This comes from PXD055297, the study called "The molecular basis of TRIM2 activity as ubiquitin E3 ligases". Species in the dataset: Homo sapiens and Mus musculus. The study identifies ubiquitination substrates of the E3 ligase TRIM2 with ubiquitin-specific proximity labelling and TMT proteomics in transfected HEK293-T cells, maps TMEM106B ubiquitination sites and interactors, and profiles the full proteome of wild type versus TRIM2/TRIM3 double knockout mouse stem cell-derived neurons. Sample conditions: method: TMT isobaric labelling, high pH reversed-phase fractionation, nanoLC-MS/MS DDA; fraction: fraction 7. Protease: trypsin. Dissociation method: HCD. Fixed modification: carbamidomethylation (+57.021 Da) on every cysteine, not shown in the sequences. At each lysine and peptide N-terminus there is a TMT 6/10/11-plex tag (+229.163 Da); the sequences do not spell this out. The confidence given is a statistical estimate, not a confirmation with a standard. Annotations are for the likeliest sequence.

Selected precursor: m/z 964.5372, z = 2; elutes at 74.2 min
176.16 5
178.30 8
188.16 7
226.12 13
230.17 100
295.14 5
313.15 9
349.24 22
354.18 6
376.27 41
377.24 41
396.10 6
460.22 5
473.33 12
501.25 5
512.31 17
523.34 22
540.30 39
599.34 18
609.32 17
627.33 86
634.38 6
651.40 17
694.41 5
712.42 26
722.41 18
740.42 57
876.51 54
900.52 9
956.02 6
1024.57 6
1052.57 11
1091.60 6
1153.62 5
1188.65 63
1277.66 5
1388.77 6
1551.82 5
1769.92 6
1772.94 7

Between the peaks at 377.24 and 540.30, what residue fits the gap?
Here the gap is 163.06, a match for tyrosine (Y) with its residue mass of 163.06.

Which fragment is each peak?
376.27 = y(1), 523.34 = y(2), 651.40 = y(3), 876.51 = y(5), 1091.60 = y(7), 1188.65 = y(8), 1388.77 = y(10), 377.24 = b(1), 540.30 = b(2), 627.33 = b(3), 740.42 = b(4), 1052.57 = b(7), 1277.66 = b(9), 634.38 = y(3)-NH3, 609.32 = b(3)-H2O, 722.41 = b(4)-H2O, 349.24 = a(1), 512.31 = a(2), 599.34 = a(3), 712.42 = a(4), 1024.57 = a(7), 956.02 = precursor-NH3^2, 226.12 = internal-PQ, 295.14 = internal-PQS-H2O, 313.15 = internal-PQS, 354.18 = internal-PQQ, 501.25 = internal-PQQF, 230.17 = cleaved tag

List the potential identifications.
{"FYSLPQSPQQFK": 0.99}